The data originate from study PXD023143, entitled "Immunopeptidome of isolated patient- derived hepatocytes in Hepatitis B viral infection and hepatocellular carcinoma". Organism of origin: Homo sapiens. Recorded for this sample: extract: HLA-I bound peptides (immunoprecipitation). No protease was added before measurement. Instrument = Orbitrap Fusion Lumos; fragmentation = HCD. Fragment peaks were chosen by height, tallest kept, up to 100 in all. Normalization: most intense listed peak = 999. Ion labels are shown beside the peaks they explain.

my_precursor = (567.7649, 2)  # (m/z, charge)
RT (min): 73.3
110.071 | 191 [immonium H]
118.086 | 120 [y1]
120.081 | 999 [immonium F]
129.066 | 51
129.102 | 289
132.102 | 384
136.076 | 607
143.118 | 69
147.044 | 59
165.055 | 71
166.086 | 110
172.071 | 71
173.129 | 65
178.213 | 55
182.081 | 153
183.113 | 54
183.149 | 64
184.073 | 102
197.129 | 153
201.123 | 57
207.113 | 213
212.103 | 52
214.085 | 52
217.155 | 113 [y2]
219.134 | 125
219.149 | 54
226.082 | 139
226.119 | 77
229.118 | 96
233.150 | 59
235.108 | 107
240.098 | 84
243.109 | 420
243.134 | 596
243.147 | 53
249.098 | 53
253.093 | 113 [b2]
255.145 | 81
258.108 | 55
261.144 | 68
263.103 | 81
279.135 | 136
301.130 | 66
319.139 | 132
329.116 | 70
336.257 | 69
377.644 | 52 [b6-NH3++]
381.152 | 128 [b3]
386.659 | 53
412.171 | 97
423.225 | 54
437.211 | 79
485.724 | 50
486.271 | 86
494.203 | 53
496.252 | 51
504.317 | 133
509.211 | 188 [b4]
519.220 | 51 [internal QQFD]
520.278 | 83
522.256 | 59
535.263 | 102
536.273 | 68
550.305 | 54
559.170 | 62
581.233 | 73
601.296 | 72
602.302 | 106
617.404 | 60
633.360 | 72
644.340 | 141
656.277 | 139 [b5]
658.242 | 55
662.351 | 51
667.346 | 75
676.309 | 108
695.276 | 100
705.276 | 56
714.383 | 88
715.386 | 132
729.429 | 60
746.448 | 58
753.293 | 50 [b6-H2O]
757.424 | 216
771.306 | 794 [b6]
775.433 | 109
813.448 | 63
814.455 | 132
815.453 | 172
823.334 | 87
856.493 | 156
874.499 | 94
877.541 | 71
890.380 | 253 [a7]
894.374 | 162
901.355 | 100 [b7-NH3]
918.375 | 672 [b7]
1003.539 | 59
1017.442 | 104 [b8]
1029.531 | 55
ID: DHQQFDFVV, firm
Mods: none
Molecular formula: C52H71N13O16
Calculated mass: 1133.5142 Da
Explained intensity: 31%
Cleavages seen: 7 of 8
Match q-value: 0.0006
Protein: Myotubularin-related protein 5 (SBF1, O95248)